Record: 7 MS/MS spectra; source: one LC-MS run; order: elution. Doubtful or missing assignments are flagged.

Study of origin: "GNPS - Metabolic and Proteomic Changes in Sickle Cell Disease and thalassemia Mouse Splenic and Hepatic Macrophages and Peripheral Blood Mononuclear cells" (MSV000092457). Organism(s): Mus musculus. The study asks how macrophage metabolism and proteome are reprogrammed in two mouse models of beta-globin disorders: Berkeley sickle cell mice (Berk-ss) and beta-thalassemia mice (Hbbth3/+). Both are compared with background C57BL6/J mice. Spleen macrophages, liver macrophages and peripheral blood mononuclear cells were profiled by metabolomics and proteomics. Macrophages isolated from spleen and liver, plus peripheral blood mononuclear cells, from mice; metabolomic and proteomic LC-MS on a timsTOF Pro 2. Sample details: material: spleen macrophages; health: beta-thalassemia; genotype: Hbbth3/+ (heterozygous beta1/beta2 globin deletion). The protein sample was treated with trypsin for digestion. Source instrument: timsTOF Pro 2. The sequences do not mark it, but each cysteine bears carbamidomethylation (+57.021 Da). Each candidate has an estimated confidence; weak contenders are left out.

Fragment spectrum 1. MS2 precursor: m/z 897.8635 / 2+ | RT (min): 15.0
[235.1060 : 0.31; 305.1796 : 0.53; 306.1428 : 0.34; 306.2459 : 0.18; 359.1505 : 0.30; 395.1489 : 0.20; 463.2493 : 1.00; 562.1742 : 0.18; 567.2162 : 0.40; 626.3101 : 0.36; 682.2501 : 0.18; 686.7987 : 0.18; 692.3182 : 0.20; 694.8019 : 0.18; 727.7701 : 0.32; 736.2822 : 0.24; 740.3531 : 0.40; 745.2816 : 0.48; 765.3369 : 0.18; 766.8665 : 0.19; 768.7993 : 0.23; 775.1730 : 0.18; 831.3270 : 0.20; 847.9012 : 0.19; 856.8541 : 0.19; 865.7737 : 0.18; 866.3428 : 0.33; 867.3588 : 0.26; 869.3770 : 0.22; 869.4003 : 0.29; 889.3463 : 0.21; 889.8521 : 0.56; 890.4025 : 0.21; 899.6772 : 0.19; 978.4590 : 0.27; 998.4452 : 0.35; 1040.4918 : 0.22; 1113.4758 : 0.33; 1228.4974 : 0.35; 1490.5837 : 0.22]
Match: SFANM[Oxidation]DDEENYSAASK
P(correct): 99%
Peak annotations:
[235.1060 : 0.31 [b2]; 305.1796 : 0.53 [y3]; 306.1428 : 0.34 [b3]; 306.2459 : 0.18 [none]; 359.1505 : 0.30 [none]; 395.1489 : 0.20 [none]; 463.2493 : 1.00 [y5]; 562.1742 : 0.18 [none]; 567.2162 : 0.40 [b5]; 626.3101 : 0.36 [y6]; 682.2501 : 0.18 [b6]; 686.7987 : 0.18 [none]; 692.3182 : 0.20 [none]; 694.8019 : 0.18 [none]; 727.7701 : 0.32 [none]; 736.2822 : 0.24 [y13-H2O^2]; 740.3531 : 0.40 [y7]; 745.2816 : 0.48 [y13^2]; 765.3369 : 0.18 [none]; 766.8665 : 0.19 [none]; 768.7993 : 0.23 [none]; 775.1730 : 0.18 [none]; 831.3270 : 0.20 [none]; 847.9012 : 0.19 [none]; 856.8541 : 0.19 [none]; 865.7737 : 0.18 [none]; 866.3428 : 0.33 [none]; 867.3588 : 0.26 [none]; 869.3770 : 0.22 [none]; 869.4003 : 0.29 [y8]; 889.3463 : 0.21 [prec-NH3^2]; 889.8521 : 0.56 [none]; 890.4025 : 0.21 [none]; 899.6772 : 0.19 [none]; 978.4590 : 0.27 [none]; 998.4452 : 0.35 [y9]; 1040.4918 : 0.22 [none]; 1113.4758 : 0.33 [y10]; 1228.4974 : 0.35 [y11]; 1490.5837 : 0.22 [none]]

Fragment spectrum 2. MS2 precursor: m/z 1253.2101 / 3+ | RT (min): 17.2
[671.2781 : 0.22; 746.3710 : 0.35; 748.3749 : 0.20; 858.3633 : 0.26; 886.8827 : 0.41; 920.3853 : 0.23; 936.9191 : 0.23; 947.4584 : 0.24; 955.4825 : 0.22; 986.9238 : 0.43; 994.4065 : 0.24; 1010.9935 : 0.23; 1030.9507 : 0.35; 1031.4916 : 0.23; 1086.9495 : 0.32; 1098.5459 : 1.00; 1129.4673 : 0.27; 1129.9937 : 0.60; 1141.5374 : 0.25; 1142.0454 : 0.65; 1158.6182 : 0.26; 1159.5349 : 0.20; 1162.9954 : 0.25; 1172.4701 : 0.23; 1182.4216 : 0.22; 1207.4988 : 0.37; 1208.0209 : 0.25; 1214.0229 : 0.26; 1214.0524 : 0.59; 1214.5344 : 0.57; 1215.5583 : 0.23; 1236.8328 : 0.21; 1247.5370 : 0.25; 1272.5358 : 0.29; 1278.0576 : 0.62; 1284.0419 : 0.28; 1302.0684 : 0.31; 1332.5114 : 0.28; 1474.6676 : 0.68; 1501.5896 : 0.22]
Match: KWENEEEEEEPAPTSAEGEGNAEGPDAEAGSASTPR
P(correct): 60%
Peak annotations:
[671.2781 : 0.22 [none]; 746.3710 : 0.35 [y8]; 748.3749 : 0.20 [none]; 858.3633 : 0.26 [y18^2]; 886.8827 : 0.41 [y19^2]; 920.3853 : 0.23 [b16-NH3^2]; 936.9191 : 0.23 [none]; 947.4584 : 0.24 [none]; 955.4825 : 0.22 [none]; 986.9238 : 0.43 [y21^2]; 994.4065 : 0.24 [none]; 1010.9935 : 0.23 [none]; 1030.9507 : 0.35 [none]; 1031.4916 : 0.23 [none]; 1086.9495 : 0.32 [none]; 1098.5459 : 1.00 [none]; 1129.4673 : 0.27 [none]; 1129.9937 : 0.60 [none]; 1141.5374 : 0.25 [none]; 1142.0454 : 0.65 [none]; 1158.6182 : 0.26 [none]; 1159.5349 : 0.20 [none]; 1162.9954 : 0.25 [b21-H2O^2]; 1172.4701 : 0.23 [none]; 1182.4216 : 0.22 [none]; 1207.4988 : 0.37 [b22^2]; 1208.0209 : 0.25 [none]; 1214.0229 : 0.26 [none]; 1214.0524 : 0.59 [none]; 1214.5344 : 0.57 [none]; 1215.5583 : 0.23 [y13]; 1236.8328 : 0.21 [none]; 1247.5370 : 0.25 [prec-NH3^3]; 1272.5358 : 0.29 [none]; 1278.0576 : 0.62 [y27^2]; 1284.0419 : 0.28 [none]; 1302.0684 : 0.31 [none]; 1332.5114 : 0.28 [b10]; 1474.6676 : 0.68 [none]; 1501.5896 : 0.22 [none]]

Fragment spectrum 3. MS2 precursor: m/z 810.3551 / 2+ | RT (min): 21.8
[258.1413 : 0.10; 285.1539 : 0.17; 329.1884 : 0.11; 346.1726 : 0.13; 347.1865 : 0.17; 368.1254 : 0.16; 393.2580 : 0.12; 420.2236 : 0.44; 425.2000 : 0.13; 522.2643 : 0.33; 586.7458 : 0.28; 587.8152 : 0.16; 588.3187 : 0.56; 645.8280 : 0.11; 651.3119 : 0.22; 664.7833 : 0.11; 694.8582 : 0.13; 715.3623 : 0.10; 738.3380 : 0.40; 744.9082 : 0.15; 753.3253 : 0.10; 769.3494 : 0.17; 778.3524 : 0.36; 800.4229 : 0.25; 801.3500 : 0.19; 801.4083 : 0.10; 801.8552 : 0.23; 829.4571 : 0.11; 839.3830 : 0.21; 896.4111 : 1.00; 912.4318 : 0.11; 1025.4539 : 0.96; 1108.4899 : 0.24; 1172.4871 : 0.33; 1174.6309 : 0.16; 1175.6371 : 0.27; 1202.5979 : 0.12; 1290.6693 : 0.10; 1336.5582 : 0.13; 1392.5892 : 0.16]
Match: GGLGYM[Oxidation]EGTSEFEAR
P(correct): 99%
Peak annotations:
[258.1413 : 0.10 [none]; 285.1539 : 0.17 [b4]; 329.1884 : 0.11 [none]; 346.1726 : 0.13 [none]; 347.1865 : 0.17 [none]; 368.1254 : 0.16 [GYM[Oxidation] internal]; 393.2580 : 0.12 [none]; 420.2236 : 0.44 [none]; 425.2000 : 0.13 [none]; 522.2643 : 0.33 [y4]; 586.7458 : 0.28 [y10^2]; 587.8152 : 0.16 [none]; 588.3187 : 0.56 [none]; 645.8280 : 0.11 [none]; 651.3119 : 0.22 [y5]; 664.7833 : 0.11 [none]; 694.8582 : 0.13 [none]; 715.3623 : 0.10 [none]; 738.3380 : 0.40 [y6]; 744.9082 : 0.15 [none]; 753.3253 : 0.10 [y13^2]; 769.3494 : 0.17 [none]; 778.3524 : 0.36 [prec-CH4SO^2]; 800.4229 : 0.25 [none]; 801.3500 : 0.19 [prec-H2O^2]; 801.4083 : 0.10 [none]; 801.8552 : 0.23 [prec-NH3^2]; 829.4571 : 0.11 [none]; 839.3830 : 0.21 [y7]; 896.4111 : 1.00 [y8]; 912.4318 : 0.11 [none]; 1025.4539 : 0.96 [y9]; 1108.4899 : 0.24 [y10-CH4SO]; 1172.4871 : 0.33 [y10]; 1174.6309 : 0.16 [none]; 1175.6371 : 0.27 [none]; 1202.5979 : 0.12 [none]; 1290.6693 : 0.10 [none]; 1336.5582 : 0.13 [none]; 1392.5892 : 0.16 [y12]]

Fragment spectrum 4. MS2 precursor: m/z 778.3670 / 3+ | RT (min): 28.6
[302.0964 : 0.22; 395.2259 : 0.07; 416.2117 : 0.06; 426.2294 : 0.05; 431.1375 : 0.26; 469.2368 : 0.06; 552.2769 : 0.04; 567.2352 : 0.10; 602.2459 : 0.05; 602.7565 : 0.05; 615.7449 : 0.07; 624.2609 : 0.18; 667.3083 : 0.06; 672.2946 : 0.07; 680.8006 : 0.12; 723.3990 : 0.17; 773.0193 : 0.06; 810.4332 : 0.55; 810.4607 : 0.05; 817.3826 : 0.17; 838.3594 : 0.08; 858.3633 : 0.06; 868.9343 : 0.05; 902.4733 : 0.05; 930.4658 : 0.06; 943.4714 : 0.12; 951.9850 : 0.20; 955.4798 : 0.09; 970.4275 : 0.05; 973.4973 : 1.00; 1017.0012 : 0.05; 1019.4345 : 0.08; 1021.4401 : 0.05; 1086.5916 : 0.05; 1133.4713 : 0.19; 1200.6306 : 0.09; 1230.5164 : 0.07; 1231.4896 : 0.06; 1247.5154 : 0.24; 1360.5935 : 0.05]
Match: DGEEPAKEYNNIYSTNIFTK
P(correct): 90%
Peak annotations:
[302.0964 : 0.22 [b3]; 395.2259 : 0.07 [y3]; 416.2117 : 0.06 [STNI internal]; 426.2294 : 0.05 [none]; 431.1375 : 0.26 [b4]; 469.2368 : 0.06 [none]; 552.2769 : 0.04 [none]; 567.2352 : 0.10 [b10^2]; 602.2459 : 0.05 [none]; 602.7565 : 0.05 [none]; 615.7449 : 0.07 [b11-NH3^2]; 624.2609 : 0.18 [b11^2]; 667.3083 : 0.06 [none]; 672.2946 : 0.07 [b12-NH3^2]; 680.8006 : 0.12 [b12^2]; 723.3990 : 0.17 [y6]; 773.0193 : 0.06 [none]; 810.4332 : 0.55 [y7]; 810.4607 : 0.05 [none]; 817.3826 : 0.17 [none]; 838.3594 : 0.08 [b8-H2O]; 858.3633 : 0.06 [none]; 868.9343 : 0.05 [none]; 902.4733 : 0.05 [none]; 930.4658 : 0.06 [none]; 943.4714 : 0.12 [y16-NH3^2]; 951.9850 : 0.20 [y16^2]; 955.4798 : 0.09 [y8-H2O]; 970.4275 : 0.05 [none]; 973.4973 : 1.00 [y8]; 1017.0012 : 0.05 [none]; 1019.4345 : 0.08 [b9]; 1021.4401 : 0.05 [none]; 1086.5916 : 0.05 [y9]; 1133.4713 : 0.19 [b10]; 1200.6306 : 0.09 [y10]; 1230.5164 : 0.07 [none]; 1231.4896 : 0.06 [none]; 1247.5154 : 0.24 [b11]; 1360.5935 : 0.05 [b12]]

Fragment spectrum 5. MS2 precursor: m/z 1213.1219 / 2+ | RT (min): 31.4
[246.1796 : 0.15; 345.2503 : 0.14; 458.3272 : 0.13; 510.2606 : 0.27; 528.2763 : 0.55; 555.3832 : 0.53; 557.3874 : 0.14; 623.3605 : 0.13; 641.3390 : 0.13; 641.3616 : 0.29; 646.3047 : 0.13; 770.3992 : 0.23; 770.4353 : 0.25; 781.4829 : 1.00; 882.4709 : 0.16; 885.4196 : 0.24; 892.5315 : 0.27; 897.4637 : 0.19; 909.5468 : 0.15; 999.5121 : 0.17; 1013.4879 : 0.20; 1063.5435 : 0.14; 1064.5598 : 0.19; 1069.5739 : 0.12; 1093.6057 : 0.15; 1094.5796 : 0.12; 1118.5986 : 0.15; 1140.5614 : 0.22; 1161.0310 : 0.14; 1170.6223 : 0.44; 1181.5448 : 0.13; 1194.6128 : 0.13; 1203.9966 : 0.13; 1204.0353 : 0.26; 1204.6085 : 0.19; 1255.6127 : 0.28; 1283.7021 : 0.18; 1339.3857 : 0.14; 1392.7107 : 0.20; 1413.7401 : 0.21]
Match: GGSVQVLEDQELTCQPEPLVVK
P(correct): 99%
Peak annotations:
[246.1796 : 0.15 [y2]; 345.2503 : 0.14 [y3]; 458.3272 : 0.13 [y4]; 510.2606 : 0.27 [b6-H2O]; 528.2763 : 0.55 [b6]; 555.3832 : 0.53 [y5]; 557.3874 : 0.14 [none]; 623.3605 : 0.13 [b7-H2O]; 641.3390 : 0.13 [none]; 641.3616 : 0.29 [b7]; 646.3047 : 0.13 [none]; 770.3992 : 0.23 [b8]; 770.4353 : 0.25 [none]; 781.4829 : 1.00 [y7]; 882.4709 : 0.16 [none]; 885.4196 : 0.24 [b9]; 892.5315 : 0.27 [y8-NH3]; 897.4637 : 0.19 [none]; 909.5468 : 0.15 [y8]; 999.5121 : 0.17 [none]; 1013.4879 : 0.20 [b10]; 1063.5435 : 0.14 [none]; 1064.5598 : 0.19 [none]; 1069.5739 : 0.12 [y9]; 1093.6057 : 0.15 [none]; 1094.5796 : 0.12 [none]; 1118.5986 : 0.15 [none]; 1140.5614 : 0.22 [none]; 1161.0310 : 0.14 [none]; 1170.6223 : 0.44 [y10]; 1181.5448 : 0.13 [none]; 1194.6128 : 0.13 [none]; 1203.9966 : 0.13 [none]; 1204.0353 : 0.26 [none]; 1204.6085 : 0.19 [prec-NH3^2]; 1255.6127 : 0.28 [b12]; 1283.7021 : 0.18 [y11]; 1339.3857 : 0.14 [none]; 1392.7107 : 0.20 [none]; 1413.7401 : 0.21 [none]]

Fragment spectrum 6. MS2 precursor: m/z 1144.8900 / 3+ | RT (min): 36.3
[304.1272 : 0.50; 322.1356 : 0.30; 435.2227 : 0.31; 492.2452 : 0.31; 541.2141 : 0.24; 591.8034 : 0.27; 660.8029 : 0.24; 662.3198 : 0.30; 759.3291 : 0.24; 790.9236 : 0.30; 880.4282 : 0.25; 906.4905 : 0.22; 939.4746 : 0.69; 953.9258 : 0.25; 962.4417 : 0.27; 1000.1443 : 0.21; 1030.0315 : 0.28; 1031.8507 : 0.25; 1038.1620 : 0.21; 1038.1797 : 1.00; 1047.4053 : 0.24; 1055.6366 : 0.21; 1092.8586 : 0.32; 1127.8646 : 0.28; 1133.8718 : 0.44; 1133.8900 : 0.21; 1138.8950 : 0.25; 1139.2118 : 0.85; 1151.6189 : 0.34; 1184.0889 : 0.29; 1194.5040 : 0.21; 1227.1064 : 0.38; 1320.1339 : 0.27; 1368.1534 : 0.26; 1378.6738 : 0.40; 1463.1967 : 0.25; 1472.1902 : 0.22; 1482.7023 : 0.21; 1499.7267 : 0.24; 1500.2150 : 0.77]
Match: ASYIGTSNWSGSYFTETAGTSLLVTQNGHGGLR
P(correct): 90%
Peak annotations:
[304.1272 : 0.50 [b3-H2O]; 322.1356 : 0.30 [b3]; 435.2227 : 0.31 [b4]; 492.2452 : 0.31 [b5]; 541.2141 : 0.24 [none]; 591.8034 : 0.27 [none]; 660.8029 : 0.24 [none]; 662.3198 : 0.30 [b7-H2O]; 759.3291 : 0.24 [none]; 790.9236 : 0.30 [y16^2]; 880.4282 : 0.25 [none]; 906.4905 : 0.22 [none]; 939.4746 : 0.69 [y9]; 953.9258 : 0.25 [none]; 962.4417 : 0.27 [b9-H2O]; 1000.1443 : 0.21 [none]; 1030.0315 : 0.28 [y20^2]; 1031.8507 : 0.25 [none]; 1038.1620 : 0.21 [none]; 1038.1797 : 1.00 [none]; 1047.4053 : 0.24 [none]; 1055.6366 : 0.21 [none]; 1092.8586 : 0.32 [none]; 1127.8646 : 0.28 [none]; 1133.8718 : 0.44 [none]; 1133.8900 : 0.21 [none]; 1138.8950 : 0.25 [prec-H2O^3]; 1139.2118 : 0.85 [prec-NH3^3]; 1151.6189 : 0.34 [y11]; 1184.0889 : 0.29 [none]; 1194.5040 : 0.21 [b12-NH3]; 1227.1064 : 0.38 [y24^2]; 1320.1339 : 0.27 [y25^2]; 1368.1534 : 0.26 [y26-H2O^2]; 1378.6738 : 0.40 [none]; 1463.1967 : 0.25 [none]; 1472.1902 : 0.22 [none]; 1482.7023 : 0.21 [none]; 1499.7267 : 0.24 [y29^2]; 1500.2150 : 0.77 [none]]

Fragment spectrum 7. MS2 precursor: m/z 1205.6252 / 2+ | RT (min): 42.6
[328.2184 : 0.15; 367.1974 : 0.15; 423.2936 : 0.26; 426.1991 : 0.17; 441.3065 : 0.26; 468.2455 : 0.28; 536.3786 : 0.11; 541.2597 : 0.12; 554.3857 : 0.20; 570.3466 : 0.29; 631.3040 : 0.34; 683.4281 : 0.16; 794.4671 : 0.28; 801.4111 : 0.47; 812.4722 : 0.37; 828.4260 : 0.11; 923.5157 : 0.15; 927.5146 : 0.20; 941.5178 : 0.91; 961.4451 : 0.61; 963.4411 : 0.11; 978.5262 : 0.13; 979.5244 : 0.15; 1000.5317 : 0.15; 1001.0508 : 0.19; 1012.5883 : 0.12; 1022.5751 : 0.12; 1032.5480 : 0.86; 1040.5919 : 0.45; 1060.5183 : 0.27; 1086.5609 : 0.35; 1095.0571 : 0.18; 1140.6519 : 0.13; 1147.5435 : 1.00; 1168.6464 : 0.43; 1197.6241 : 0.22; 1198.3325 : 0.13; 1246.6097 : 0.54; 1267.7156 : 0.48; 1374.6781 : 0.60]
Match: TGSTPPPIFTPLDPPM[Oxidation]DWLLAK
P(correct): 60%
Peak annotations:
[328.2184 : 0.15 [none]; 367.1974 : 0.15 [none]; 423.2936 : 0.26 [none]; 426.1991 : 0.17 [b5-H2O]; 441.3065 : 0.26 [none]; 468.2455 : 0.28 [none]; 536.3786 : 0.11 [none]; 541.2597 : 0.12 [b6]; 554.3857 : 0.20 [none]; 570.3466 : 0.29 [none]; 631.3040 : 0.34 [none]; 683.4281 : 0.16 [none]; 794.4671 : 0.28 [none]; 801.4111 : 0.47 [none]; 812.4722 : 0.37 [none]; 828.4260 : 0.11 [none]; 923.5157 : 0.15 [none]; 927.5146 : 0.20 [none]; 941.5178 : 0.91 [none]; 961.4451 : 0.61 [none]; 963.4411 : 0.11 [none]; 978.5262 : 0.13 [none]; 979.5244 : 0.15 [none]; 1000.5317 : 0.15 [none]; 1001.0508 : 0.19 [none]; 1012.5883 : 0.12 [none]; 1022.5751 : 0.12 [none]; 1032.5480 : 0.86 [y18^2]; 1040.5919 : 0.45 [none]; 1060.5183 : 0.27 [none]; 1086.5609 : 0.35 [y9]; 1095.0571 : 0.18 [none]; 1140.6519 : 0.13 [none]; 1147.5435 : 1.00 [none]; 1168.6464 : 0.43 [none]; 1197.6241 : 0.22 [none]; 1198.3325 : 0.13 [none]; 1246.6097 : 0.54 [none]; 1267.7156 : 0.48 [none]; 1374.6781 : 0.60 [none]]